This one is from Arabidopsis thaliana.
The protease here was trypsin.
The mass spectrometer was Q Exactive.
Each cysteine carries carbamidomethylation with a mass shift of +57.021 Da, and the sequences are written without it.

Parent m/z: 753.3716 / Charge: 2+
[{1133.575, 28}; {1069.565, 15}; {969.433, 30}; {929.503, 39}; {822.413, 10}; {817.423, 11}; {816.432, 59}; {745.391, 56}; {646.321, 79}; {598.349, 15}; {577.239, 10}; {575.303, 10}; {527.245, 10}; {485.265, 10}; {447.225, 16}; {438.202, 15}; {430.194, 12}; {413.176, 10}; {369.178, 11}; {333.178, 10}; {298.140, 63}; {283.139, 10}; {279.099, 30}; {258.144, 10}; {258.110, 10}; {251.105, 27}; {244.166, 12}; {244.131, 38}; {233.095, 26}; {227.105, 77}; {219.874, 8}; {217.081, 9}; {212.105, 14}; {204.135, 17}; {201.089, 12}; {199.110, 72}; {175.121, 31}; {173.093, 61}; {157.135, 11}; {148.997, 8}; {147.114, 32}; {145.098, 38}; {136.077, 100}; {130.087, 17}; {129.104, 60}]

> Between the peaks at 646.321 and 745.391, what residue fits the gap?
The residue matching the gap of 99.070 is valine (V), residue mass 99.068.

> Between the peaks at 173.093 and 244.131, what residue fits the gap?
Between the peaks lies a gap of 71.038, matching alanine (A), for which the residue mass is 71.037.

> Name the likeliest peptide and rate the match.
- TAAEGM(ox)LAVAQNEGK: 99%

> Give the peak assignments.
| m/z | ion |
|---|---|
| 147.114 | y1 |
| 204.135 | y2 |
| 333.178 | y3 |
| 447.225 | y4 |
| 646.321 | y6 |
| 745.391 | y7 |
| 816.432 | y8 |
| 929.503 | y9 |
| 1133.575 | y11 |
| 173.093 | b2 |
| 244.131 | b3 |
| 430.194 | b5 |
| 577.239 | b6 |
| 129.104 | y1-H2O |
| 130.087 | y1-NH3 |
| 1069.565 | y11-CH4SO |
| 145.098 | a2 |
| 201.089 | internal-AE |
| 258.110 | internal-AEG |